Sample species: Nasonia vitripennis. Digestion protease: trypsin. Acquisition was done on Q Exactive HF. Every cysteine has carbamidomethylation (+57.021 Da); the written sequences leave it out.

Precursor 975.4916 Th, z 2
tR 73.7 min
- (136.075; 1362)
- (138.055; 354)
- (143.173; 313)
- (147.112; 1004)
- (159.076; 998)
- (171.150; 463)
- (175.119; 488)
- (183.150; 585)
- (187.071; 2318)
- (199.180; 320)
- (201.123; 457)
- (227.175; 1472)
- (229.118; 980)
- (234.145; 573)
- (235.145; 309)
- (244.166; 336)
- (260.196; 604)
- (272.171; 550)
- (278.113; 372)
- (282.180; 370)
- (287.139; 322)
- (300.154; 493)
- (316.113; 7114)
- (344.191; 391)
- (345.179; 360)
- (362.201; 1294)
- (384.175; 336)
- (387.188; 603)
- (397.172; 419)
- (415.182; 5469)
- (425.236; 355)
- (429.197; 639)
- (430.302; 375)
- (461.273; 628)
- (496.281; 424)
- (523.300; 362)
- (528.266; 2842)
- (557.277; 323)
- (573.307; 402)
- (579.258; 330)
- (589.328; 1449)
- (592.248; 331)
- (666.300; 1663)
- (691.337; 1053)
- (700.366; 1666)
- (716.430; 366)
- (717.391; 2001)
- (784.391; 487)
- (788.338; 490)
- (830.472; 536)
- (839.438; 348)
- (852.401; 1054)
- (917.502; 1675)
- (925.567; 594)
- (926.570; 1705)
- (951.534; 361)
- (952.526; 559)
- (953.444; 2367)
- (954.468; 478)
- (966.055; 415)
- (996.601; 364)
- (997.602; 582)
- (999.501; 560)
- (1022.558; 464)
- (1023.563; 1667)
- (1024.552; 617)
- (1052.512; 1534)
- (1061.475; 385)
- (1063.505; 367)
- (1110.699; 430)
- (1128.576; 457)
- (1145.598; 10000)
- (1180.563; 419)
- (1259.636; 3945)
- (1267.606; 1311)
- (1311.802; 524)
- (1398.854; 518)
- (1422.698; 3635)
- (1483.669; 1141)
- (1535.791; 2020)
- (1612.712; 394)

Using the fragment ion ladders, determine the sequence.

The precursor ion at m/z 975.4916 carries charge 2+, so its neutral mass is 1948.969 Da.

From the C-terminus, the y series, with water plus one proton (19.018) as its origin:
y1 147.112: +128.094 = K
y2 234.145: +87.033 = S
y3 362.201: +128.056 = Q
y4 461.273: +99.072 = V
y5 589.328: +128.055 = Q
y6 717.391: +128.063 = Q
y7 830.472: +113.081 = L/I
y8 917.502: +87.030 = S
y10 1145.598: +228.096 = a gap that fits D + L/I, or E + V, or M + P, or N + N (order open)
y11 1259.636: +114.038 = N
y12 1422.698: +163.062 = Y
y13 1535.791: +113.093 = L/I
Taking the last y ion from MH+ leaves 414.18 = a gap that this step does not resolve

b ladder, read from the N-terminal end, beginning with a proton (1.007):
b 187.071: +186.064 = a gap that fits W, or A + D, or E + G (order open)
b 316.113: +129.042 = E
b 415.182: +99.069 = V
b 528.266: +113.084 = L/I
b 691.337: +163.071 = Y

Together the steps give (186.064 Da)EVLYN(228.096 Da)SLQQVQSK, with each open stretch written as its mass. Each L may be isoleucine.

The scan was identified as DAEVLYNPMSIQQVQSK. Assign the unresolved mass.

DA weighs 186.064, for the gap of 186.064.
PM weighs 228.093, for the gap of 228.096.
Calculated mass 1948.956 Da; observed 1948.969 Da.

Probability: 0.90
Fragment ions: {"147.112": "y1", "234.145": "y2", "362.201": "y3", "461.273": "y4", "589.328": "y5", "717.391": "y6", "830.472": "y7", "917.502": "y8", "1145.598": "y10", "573.307": "y10²⁺", "1259.636": "y11", "1422.698": "y12", "1535.791": "y13", "187.071": "b2", "316.113": "b3", "415.182": "b4", "528.266": "b5", "691.337": "b6", "344.191": "y3-H2O", "345.179": "y3-NH3", "700.366": "y6-NH3", "1128.576": "y10-NH3", "397.172": "b4-H2O", "788.338": "b7-NH3", "159.076": "a2", "387.188": "a4", "201.123": "SI internal", "229.118": "EV internal", "278.113": "YN internal", "300.154": "AEV internal", "557.277": "PMSIQ internal", "136.075": "Imm-Y"}
Probable second peptide in the scan: VVSQHSSLLAPIAVDAVLK, charge 2, m/z 974.07; its peaks: y2 260.196, y4 430.302, y9 925.567, y10 996.601, b10 1022.558